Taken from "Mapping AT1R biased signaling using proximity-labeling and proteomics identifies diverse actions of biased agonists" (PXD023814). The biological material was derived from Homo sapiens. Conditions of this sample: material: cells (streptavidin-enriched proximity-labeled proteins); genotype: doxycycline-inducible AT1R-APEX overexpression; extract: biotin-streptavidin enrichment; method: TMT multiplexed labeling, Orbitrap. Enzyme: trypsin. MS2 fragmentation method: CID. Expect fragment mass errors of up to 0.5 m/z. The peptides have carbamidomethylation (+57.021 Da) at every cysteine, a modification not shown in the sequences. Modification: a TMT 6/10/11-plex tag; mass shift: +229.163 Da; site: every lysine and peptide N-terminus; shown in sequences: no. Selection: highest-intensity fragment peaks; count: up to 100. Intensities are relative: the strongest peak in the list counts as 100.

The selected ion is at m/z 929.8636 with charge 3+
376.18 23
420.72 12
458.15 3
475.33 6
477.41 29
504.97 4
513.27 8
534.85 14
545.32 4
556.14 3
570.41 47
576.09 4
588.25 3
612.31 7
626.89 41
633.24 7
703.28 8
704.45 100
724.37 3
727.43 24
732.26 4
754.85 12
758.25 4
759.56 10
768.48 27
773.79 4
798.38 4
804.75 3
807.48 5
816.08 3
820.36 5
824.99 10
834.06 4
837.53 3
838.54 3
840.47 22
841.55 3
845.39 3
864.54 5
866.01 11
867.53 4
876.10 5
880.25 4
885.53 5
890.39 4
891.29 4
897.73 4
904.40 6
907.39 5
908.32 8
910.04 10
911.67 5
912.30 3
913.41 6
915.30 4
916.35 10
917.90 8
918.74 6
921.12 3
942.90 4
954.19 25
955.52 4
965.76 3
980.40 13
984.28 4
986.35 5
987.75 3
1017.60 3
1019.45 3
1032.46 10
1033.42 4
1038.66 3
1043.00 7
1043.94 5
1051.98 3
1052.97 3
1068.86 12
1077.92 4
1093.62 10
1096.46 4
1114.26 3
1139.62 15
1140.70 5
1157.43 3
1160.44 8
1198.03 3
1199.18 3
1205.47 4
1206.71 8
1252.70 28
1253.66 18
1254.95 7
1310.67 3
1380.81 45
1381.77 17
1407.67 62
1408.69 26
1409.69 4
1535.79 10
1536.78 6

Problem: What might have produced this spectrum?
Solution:
  LAVVDLIDAIQPGCINYDLVK: 0.99

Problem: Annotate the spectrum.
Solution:
m/z 376.18: y1
m/z 420.72: b6 2+
m/z 475.33: y2
m/z 477.41: b7 2+
m/z 513.27: b3
m/z 534.85: b8 2+
m/z 570.41: y3-H2O or b9 2+
m/z 612.31: b4
m/z 626.89: b10 2+
m/z 704.45: y10 2+
m/z 727.43: b5
m/z 768.48: y11 2+
m/z 824.99: y12 2+
m/z 840.47: b6
m/z 841.55: b6 iso1
m/z 917.90: y14 2+
m/z 980.40: y6
m/z 1043.00: b17 2+
m/z 1093.62: y7
m/z 1139.62: b9
m/z 1140.70: b9 iso1
m/z 1252.70: b10
m/z 1253.66: y8
m/z 1310.67: y9
m/z 1380.81: b11
m/z 1381.77: b11 iso1
m/z 1407.67: y10
m/z 1408.69: y10 iso1
m/z 1535.79: y11
m/z 1536.78: y11 iso1